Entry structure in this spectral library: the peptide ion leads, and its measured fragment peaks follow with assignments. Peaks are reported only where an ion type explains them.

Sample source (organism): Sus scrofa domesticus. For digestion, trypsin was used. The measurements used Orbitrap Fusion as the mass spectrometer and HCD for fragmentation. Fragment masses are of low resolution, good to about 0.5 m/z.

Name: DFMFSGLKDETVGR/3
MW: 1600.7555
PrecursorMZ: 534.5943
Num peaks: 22
120.15 121 F immonium
175.11 154 y1
217.12 87 y4²⁺
232.25 51 y2
235.14 999 a2
263.15 225 b2
331.30 38 y3
394.28 35 b3
402.87 121 y7²⁺
432.36 77 y4
459.37 35 y8²⁺
531.52 271 y10²⁺
561.44 138 y5
562.45 41 y5 13C
605.12 260 y11²⁺
670.65 233 y12²⁺
676.57 318 y6
677.49 90 y6 13C
804.70 193 y7
805.72 69 y7 13C
1061.87 146 y10
1062.88 67 y10 13C
Confidence: very high

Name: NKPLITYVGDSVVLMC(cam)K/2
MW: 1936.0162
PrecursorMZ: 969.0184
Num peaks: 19
215.20 304 a2
225.26 248 b2-H2O
243.13 770 b2
289.28 255 y2-H2O
307.27 999 y2
312.29 413 a3
425.41 432 a4
438.31 851 y3
551.45 547 y4
566.48 345 b5
650.59 375 y5 or b6-NH3
836.71 502 y7
929.85 282 b8
1008.77 945 y9
1009.74 657 y9 13C
1107.96 506 y10
1108.89 332 y10 13C
1270.98 463 y11 or b12-NH3
1372.16 855 y12
Confidence: very high

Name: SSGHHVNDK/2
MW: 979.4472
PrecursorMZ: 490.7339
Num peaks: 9
128.99 999 y1-H2O
147.03 753 y1 or a2
174.95 440 b2
262.13 233 y2
306.76 255 y5²⁺
369.11 275 b4
375.17 494 y6²⁺
447.25 383 y8²⁺
612.41 839 y5
Confidence: very high

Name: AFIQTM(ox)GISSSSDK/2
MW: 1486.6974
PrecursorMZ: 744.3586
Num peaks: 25
129.09 198 y1-H2O
147.02 144 y1
191.05 769 a2
201.09 93 b2-H2O
219.03 999 b2
262.09 134 y2
332.17 196 b3
349.22 146 y3
436.23 172 y4
523.32 257 y5
524.13 84 y5 13C
592.31 79 y6-H2O
610.26 687 y6
611.24 210 y6 13C
723.39 90 y7
780.38 495 y8
781.41 258 y8 13C
927.39 261 y9
928.35 118 y9 13C
1028.45 464 y10
1029.49 208 y10 13C
1139.50 178 b11
1140.45 151 b11 13C
1156.58 214 y11
1157.46 150 y11 13C
Confidence: very high